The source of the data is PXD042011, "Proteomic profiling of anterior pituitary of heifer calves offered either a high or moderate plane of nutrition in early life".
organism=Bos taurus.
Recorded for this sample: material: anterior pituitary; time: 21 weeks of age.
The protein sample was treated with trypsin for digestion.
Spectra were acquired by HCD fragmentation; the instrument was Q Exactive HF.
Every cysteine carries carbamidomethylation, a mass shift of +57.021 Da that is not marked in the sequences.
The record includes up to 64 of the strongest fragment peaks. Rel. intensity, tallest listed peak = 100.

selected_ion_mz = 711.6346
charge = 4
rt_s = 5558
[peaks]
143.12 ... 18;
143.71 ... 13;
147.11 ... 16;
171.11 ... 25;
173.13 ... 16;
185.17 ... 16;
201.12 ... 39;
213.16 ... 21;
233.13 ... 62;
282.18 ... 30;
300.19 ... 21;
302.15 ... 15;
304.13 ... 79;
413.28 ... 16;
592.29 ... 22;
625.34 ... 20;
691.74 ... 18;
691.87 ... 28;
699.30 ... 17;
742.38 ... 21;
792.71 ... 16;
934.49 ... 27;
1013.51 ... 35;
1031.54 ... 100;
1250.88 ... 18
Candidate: ISVIVEAVYTHVLQPYPTQITQSEK (90%)
Formula: C130H207N31O40 | Calculated monoisotopic mass: 2842.5117 Da | Share of listed intensity explained: 52% | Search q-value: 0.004 | Protein: Dolichyl-diphosphooligosaccharide--protein glycosyltransferase subunit 1 (RPN1, A0AAA9TFB6) | Protein positions: 222-246
Peak annotations: 143.12 [internal-AV-28], 147.11 [y1], 171.11 [internal-AV], 173.13 [a2], 185.17 [internal-VI-28], 201.12 [b2], 213.16 [internal-VI], 282.18 [b3-18], 300.19 [b3], 413.28 [b4], 592.29 [y5], 934.49 [y8], 1031.54 [y9]